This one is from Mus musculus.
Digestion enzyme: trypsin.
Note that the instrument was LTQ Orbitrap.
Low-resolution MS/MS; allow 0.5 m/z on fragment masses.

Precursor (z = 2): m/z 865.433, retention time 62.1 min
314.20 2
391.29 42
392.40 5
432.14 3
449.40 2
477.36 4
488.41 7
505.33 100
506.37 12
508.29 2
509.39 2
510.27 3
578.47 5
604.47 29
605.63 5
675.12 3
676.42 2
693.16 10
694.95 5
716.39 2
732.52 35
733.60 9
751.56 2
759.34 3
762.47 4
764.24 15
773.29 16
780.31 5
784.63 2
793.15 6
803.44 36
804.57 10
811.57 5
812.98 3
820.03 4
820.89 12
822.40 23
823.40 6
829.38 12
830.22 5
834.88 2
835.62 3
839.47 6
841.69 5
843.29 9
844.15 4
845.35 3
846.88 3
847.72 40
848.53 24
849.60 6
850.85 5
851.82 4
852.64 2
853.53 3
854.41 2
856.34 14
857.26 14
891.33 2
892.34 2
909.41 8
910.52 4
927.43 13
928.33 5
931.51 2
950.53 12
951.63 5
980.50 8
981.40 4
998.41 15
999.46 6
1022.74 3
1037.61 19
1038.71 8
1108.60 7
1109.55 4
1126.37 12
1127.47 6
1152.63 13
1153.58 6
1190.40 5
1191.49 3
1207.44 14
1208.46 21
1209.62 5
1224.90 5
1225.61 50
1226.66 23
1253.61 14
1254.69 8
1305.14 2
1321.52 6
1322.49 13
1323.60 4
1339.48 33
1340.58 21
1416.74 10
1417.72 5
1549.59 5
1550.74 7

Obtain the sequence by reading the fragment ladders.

Neutral mass 1728.851 Da (precursor m/z 865.433, 2+).

y fragments, read from the C-terminus, starting with one water and one proton (19.018):
y? 391.29: +372.27 = possibly W + W
y? 505.33: +114.04 = N
y? 604.47: +99.14 = V
y? 732.52: +128.05 = K/Q
y? 803.44: +70.92 = A
y? 950.53: +147.09 = F
y? 1037.61: +87.08 = S
y? 1152.63: +115.02 = D
y? 1253.61: +100.98 = T
y? 1416.74: +163.13 = Y
End of the y ladder to MH+: 313.12 = an unassigned stretch

From a start of one proton (1.007), the b ions read from the N-terminal end:
b? 314.20: +313.19 = an unassigned stretch
b? 477.36: +163.16 = Y
b? 693.16: +215.80 = a mass that would fit D + T, or E + S
b? 780.31: +87.15 = S
b? 927.43: +147.12 = F
b? 998.41: +70.98 = A
b? 1126.37: +127.96 = K/Q
b? 1225.61: +99.24 = V
b? 1339.48: +113.87 = N
Between the last b ion and the whole peptide (MH+ - H2O): 372.37 = possibly W + W

Reading, N- to C-terminus: [313.19 Da]YTDSFA(K/Q)VN[372.27 Da] (unresolved stretches are given as masses).

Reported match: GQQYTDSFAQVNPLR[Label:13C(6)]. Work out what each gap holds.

The gap of 313.19 is GQQ, calculated 313.139.
The gap of 372.27 is PLR[Label:13C(6)], calculated 372.258.
Whole peptide: calculated 1728.853 Da, measured 1728.851.

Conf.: almost certain, 99%
Fragment matches: y3 at 391.29 | y4 at 505.33 | y5 at 604.47 | y6 at 732.52 | y7 at 803.44 | y8 at 950.53 | y9 at 1037.61 | y10 at 1152.63 | y11 at 1253.61 | y12 at 1416.74 | b3 at 314.20 | b4 at 477.36 | b6 at 693.16 | b7 at 780.31 | b8 at 927.43 | b9 at 998.41 | b10 at 1126.37 | b11 at 1225.61 | b12 at 1339.48 | b6-17 at 676.42 | b8-18 at 909.41 | b9-18 at 980.50 | b11-17 at 1208.46 | b12-18 at 1321.52 | b12-17 at 1322.49 | parent-18(2+) at 856.34 | y3 M+1 at 392.40 | y4 M+1 at 506.37 | y5 M+1 at 605.63 | y6 M+1 at 733.60 | y7 M+1 at 804.57 | b8 M+1 at 928.33 | y8 M+1 at 951.63 | b9 M+1 at 999.46 | y9 M+1 at 1038.71 | b10 M+1 at 1127.47 | y10 M+1 at 1153.58 | b11-17 M+1 at 1209.62 | b11 M+1 at 1226.66 | y11 M+1 at 1254.69 | b12-17 M+1 at 1323.60 | b12 M+1 at 1340.58 | y12 M+1 at 1417.72